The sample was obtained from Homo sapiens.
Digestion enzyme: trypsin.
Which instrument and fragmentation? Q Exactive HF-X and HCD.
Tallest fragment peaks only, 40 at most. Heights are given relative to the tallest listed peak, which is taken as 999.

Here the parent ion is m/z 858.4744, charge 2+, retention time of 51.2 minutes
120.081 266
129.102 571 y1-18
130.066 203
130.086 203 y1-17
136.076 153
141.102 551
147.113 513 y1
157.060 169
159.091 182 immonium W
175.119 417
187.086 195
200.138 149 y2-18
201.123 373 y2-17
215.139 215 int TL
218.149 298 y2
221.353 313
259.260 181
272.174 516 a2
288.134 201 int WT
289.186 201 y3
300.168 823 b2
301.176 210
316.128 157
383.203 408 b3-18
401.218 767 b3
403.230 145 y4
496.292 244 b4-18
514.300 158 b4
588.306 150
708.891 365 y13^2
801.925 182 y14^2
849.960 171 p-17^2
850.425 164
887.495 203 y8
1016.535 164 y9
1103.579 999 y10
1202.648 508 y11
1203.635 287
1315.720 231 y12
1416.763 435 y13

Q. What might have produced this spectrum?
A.
#1 LWTLVSEQTRVNAAK: confident, 99%

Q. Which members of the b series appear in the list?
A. b2, b3 and b4.